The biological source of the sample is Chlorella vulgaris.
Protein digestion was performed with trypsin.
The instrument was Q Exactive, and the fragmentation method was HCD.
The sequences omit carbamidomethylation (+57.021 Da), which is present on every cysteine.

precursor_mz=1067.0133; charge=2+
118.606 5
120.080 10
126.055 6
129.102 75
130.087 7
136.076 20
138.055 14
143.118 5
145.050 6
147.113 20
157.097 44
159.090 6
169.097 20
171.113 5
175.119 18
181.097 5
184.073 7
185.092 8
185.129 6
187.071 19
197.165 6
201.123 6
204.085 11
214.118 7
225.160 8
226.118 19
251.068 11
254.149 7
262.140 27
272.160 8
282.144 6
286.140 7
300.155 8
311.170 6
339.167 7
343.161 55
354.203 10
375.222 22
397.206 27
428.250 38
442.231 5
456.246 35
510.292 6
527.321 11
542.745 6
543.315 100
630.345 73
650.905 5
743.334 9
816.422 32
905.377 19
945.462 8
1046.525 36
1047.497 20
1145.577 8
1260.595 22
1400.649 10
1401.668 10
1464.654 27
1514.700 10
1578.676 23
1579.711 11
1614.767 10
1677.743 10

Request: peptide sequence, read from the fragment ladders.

The uncharged mass of the precursor at m/z 1067.0133 (2+) is 2132.012 Da.

y-ion ladder, read starting at the C-terminus, from H2O plus a proton (19.018):
y1 147.113: +128.095 = K
y2 262.140: +115.027 = D
y3 375.222: +113.082 = L/I
y5 543.315: +168.093 = a gap (could be A + P, in either order)
y6 630.345: +87.030 = S
y7 816.422: +186.077 = W
y8 945.462: +129.040 = E
y9 1046.525: +101.063 = T
y10 1145.577: +99.052 = V
y11 1260.595: +115.018 = D
y13 1464.654: +204.059 = a gap (could be G + M(+15.99), in either order)
From the final y ion to the full peptide (MH+): 668.37 = an open gap

b series, read from the N-terminus, beginning at a proton (1.007):
b? 157.097: +156.090 = a gap (could be R, or G + V, in either order)
b? 286.140: +129.043 = E
b? 343.161: +57.021 = G
b? 456.246: +113.085 = L/I

From b 456.246, y 1464.654 and the neutral mass: 213.13 = a gap (could be G + R, or N + V, in either order)

So far the sequence reads <gap 156.090>EGL<gap 213.13><gap 204.059>DVTEWS<gap 168.093>LDK, with masses in place of the unread parts. L stands for leucine or isoleucine, which have the same mass.

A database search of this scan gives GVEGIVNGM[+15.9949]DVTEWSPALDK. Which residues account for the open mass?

156.090 Da is GV, whose residues add up to 156.090.
213.13 Da is VN, whose residues add up to 213.111.
204.059 Da is GM[+15.9949], whose residues add up to 204.057.
168.093 Da is PA, whose residues add up to 168.090.
Calculated mass 2132.010 Da; observed 2132.012 Da.

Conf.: very strong
Ion assignments:
129.102  a2
130.087  y1-NH3
143.118  internal GI-CO
147.113  y1
157.097  b2
159.090  immonium W
169.097  internal PA
171.113  internal GI
185.092  internal SP
185.129  internal AL
187.071  internal EG
201.123  internal VT
214.118  internal VN
262.140  y2
282.144  internal EGI-H2O
286.140  b3
300.155  internal EGI
343.161  b4
375.222  y3
397.206  internal PALD
428.250  y4-H2O
456.246  b5
543.315  y5
630.345  y6
816.422  y7
945.462  y8
1046.525  y9
1145.577  y10
1260.595  y11
1464.654  y13